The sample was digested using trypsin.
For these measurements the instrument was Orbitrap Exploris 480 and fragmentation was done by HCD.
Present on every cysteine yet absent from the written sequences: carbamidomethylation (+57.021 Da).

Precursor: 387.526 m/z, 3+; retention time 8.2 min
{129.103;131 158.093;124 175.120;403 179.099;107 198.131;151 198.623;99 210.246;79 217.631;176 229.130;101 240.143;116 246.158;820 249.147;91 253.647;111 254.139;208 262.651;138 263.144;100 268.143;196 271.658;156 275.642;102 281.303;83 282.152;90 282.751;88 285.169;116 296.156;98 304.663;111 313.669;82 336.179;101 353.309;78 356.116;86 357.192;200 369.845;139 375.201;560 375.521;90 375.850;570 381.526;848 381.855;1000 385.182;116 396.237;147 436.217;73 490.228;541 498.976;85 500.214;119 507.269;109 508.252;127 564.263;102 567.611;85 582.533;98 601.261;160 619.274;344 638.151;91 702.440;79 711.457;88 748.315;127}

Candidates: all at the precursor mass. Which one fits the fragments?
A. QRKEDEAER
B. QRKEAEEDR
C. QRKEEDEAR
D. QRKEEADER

(C)
The counts of b and y ions that match are 6 for A, 6 for B, 9 for C and 7 for D.

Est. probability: 0.99
Explained peaks:
- 158.093: y1-NH3
- 175.120: y1
- 179.099: y3-H2O++
- 198.131: b3-H2O++
- 198.623: b3-NH3++
- 229.130: y2-NH3
- 246.158: y2
- 262.651: b4-H2O++
- 263.144: b4-NH3++
- 268.143: b2-NH3
- 271.658: b4++
- 285.169: b2
- 336.179: b5++
- 357.192: y3-H2O
- 375.201: y3
- 381.526: p-H2O+++
- 381.855: p-NH3+++
- 385.182: b6-NH3++
- 396.237: b3-NH3
- 490.228: y4
- 508.252: y8-NH3++
- 601.261: y5-H2O
- 619.274: y5
- 748.315: y6